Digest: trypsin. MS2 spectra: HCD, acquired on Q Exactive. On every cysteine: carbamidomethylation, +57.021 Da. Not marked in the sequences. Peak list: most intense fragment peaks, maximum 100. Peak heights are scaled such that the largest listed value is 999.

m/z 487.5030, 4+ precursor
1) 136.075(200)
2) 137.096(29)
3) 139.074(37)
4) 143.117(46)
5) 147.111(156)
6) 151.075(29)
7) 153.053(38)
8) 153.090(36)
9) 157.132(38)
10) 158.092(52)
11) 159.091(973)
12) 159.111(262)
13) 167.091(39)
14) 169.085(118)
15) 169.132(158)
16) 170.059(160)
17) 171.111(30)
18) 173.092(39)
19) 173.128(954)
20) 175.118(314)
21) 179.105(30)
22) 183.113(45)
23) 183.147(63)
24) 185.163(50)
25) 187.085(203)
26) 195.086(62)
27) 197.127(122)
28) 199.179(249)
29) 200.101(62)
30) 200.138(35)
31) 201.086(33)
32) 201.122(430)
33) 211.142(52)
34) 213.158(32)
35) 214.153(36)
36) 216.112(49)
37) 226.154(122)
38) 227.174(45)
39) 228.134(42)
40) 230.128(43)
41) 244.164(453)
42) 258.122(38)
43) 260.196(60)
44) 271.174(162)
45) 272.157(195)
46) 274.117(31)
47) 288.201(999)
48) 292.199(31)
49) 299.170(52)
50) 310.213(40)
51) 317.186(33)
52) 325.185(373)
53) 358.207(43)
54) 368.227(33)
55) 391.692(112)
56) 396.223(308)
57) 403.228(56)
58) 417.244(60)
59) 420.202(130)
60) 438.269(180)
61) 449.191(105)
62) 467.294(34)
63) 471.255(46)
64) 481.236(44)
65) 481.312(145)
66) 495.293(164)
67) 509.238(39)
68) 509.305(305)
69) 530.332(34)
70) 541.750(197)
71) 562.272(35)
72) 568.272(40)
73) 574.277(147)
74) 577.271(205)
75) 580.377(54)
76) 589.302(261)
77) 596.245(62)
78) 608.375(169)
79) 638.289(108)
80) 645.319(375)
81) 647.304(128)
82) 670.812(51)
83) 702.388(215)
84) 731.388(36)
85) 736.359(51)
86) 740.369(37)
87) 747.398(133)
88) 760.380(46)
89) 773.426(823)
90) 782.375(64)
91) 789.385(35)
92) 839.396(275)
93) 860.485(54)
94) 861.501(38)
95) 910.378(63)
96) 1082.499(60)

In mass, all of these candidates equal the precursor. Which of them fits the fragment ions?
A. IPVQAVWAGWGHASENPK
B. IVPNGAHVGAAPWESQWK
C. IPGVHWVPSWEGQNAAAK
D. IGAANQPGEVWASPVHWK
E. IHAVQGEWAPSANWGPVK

Answer: A
Ion types: b and y; matched: 17 for A, 3 for B, 2 for C, 2 for D and 1 for E.

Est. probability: 99%
Assignments: {"147.111": "y1", "159.091": "imm. W", "183.147": "a2", "211.142": "b2", "226.154": "y2-H2O", "244.164": "y2", "292.199": "b3-H2O", "299.170": "internal-VQA", "310.213": "b3", "325.185": "internal-PVQ", "358.207": "y3", "391.692": "y7^2", "396.223": "internal-PVQA", "420.202": "y8^2", "438.269": "b4", "481.312": "a5", "495.293": "internal-PVQAV", "509.305": "b5", "541.750": "y10^2", "568.272": "y11-H2O^2", "574.277": "y5", "577.271": "y11^2", "580.377": "a6", "608.375": "b6", "645.319": "y6", "782.375": "y7", "839.396": "y8", "1082.499": "y10"}